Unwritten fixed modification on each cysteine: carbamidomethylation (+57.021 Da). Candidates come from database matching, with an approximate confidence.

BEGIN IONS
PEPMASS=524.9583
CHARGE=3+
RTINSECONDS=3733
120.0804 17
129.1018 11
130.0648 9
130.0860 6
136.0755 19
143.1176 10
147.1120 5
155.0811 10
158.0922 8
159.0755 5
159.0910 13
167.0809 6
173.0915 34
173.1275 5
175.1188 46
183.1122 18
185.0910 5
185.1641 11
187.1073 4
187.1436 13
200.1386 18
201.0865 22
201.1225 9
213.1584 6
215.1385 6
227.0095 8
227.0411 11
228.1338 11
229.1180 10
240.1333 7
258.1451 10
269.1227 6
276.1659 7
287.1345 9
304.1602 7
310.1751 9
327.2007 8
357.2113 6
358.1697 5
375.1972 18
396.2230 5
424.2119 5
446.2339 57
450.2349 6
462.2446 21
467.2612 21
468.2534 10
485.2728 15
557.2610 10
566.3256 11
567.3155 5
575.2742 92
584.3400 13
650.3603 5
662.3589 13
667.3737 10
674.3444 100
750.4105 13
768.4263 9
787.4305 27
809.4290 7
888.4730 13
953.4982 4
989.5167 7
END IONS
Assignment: QVVSAVTTLVEAAER
Estimated probability: 99%
PTMs: none | Molecular formula: C67H117N19O24 | Intensity explained: 75% | Protein match: Epiplakin (EPPK1, P58107) | Position in protein: 1500-1514 | Observed mass: 1571.853 Da
Fragment annotation: y1-NH3 at 158.0922, internal SA at 159.0755, internal EA-CO at 173.0915, internal VT-CO at 173.1275, y1 at 175.1188, internal VT-H2O at 183.1122, internal LV-CO at 185.1641, internal VS at 187.1073, internal TL-CO at 187.1436, a2 at 200.1386, internal EA at 201.0865, internal VT at 201.1225, internal LV at 213.1584, internal TL at 215.1385, b2 at 228.1338, internal VE at 229.1180, internal VSA-H2O at 240.1333, internal VSA at 258.1451, y2-NH3 at 287.1345, y2 at 304.1602, b3-NH3 at 310.1751, b3 at 327.2007, internal VVSA at 357.2113, y3-NH3 at 358.1697, y3 at 375.1972, b4-H2O at 396.2230, y4 at 446.2339, b5-H2O at 467.2612, b5 at 485.2728, y5-H2O at 557.2610, b6-H2O at 566.3256, b6-NH3 at 567.3155, y5 at 575.2742, b6 at 584.3400, b7-H2O at 667.3737, y6 at 674.3444, b8-H2O at 768.4263, y7 at 787.4305, y8 at 888.4730, y9 at 989.5167

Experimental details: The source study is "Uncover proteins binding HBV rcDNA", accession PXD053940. Sample source (organism): Homo sapiens. Experimental condition: strain: HepG2-NTCP-K7; material: cell extract; time: 5 min; extract: streptavidin bead pull-down, urea elution. Protein cleavage by trypsin. MS2 spectra: HCD, acquired on Orbitrap Exploris 480.